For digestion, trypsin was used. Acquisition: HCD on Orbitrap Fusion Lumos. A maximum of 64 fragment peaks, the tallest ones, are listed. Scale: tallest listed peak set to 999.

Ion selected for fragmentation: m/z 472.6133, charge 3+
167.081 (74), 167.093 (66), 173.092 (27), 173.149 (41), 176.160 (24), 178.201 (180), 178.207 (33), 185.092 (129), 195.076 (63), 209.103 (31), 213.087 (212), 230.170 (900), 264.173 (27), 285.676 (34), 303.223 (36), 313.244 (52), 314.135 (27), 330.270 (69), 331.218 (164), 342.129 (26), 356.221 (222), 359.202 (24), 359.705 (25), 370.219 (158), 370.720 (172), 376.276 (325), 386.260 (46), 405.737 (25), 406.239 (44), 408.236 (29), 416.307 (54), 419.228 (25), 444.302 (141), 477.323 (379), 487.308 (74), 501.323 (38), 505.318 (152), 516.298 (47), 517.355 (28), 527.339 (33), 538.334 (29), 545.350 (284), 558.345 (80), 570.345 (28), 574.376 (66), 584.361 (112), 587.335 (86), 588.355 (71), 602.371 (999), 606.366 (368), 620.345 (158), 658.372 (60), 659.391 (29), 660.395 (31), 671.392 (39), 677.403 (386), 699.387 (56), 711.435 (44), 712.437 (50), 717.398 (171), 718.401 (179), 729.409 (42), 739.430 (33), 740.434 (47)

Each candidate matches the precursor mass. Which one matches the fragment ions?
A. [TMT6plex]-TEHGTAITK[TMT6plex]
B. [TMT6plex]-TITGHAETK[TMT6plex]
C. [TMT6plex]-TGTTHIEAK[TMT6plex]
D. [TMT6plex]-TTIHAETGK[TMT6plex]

Option: B; peptide: [TMT6plex]-TITGHAETK[TMT6plex]. Per candidate, the matched b and y ions number 3 for A, 11 for B, 2 for C and 3 for D.

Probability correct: 99%
Fragment assignments: 209.10 (internal-HA) | 230.17 (tag ion) | 303.22 (a1) | 331.22 (b1) | 370.22 (b5++) | 376.28 (y1) | 405.74 (b6++) | 416.31 (a2) | 444.30 (b2) | 477.32 (y2) | 517.36 (a3) | 527.34 (b3-H2O) | 545.35 (b3) | 574.38 (a4) | 584.36 (b4-H2O) | 588.36 (y3-H2O) | 602.37 (b4) | 606.37 (y3) | 659.39 (y4-H2O) | 677.40 (y4) | 711.44 (a5) | 739.43 (b5)